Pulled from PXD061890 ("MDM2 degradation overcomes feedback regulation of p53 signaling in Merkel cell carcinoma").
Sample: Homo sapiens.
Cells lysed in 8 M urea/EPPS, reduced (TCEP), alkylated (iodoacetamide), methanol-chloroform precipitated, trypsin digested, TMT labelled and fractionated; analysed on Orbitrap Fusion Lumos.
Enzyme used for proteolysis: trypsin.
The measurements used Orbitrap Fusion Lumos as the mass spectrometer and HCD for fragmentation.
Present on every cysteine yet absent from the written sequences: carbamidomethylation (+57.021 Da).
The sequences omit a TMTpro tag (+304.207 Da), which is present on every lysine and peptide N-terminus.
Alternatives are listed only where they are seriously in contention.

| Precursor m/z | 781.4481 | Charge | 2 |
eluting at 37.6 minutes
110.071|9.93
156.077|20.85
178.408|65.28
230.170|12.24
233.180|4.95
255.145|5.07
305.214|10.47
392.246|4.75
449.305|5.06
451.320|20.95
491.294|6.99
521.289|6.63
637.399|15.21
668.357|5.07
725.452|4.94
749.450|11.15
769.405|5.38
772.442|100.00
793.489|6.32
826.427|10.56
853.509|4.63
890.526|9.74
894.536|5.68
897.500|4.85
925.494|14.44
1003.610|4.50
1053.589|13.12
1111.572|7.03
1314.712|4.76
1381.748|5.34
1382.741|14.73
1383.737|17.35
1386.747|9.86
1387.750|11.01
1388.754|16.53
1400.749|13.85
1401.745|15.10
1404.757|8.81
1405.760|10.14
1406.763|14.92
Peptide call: SEFTGVWK
Confidence: firm
PTMs: only the fixed ones | Chemical formula: C61[13C]14H114N12[15N]4O19 | Precursor error: +1.2 ppm | Explained intensity: 40% | Cleavages seen: 7 of 7 | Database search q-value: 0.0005 | Observed mass: 1560.882 Da | Termini: one end was not made by the enzyme | Order taken from the database: none
Assigned peaks:
451.32: y1
637.40: y2
793.49: y4
894.54: y5
392.25: b1
521.29: b2
668.36: b3
769.41: b4
826.43: b5
925.49: b6
1111.57: b7
897.50: a6
772.44: p-H2O^2
305.21: intact tag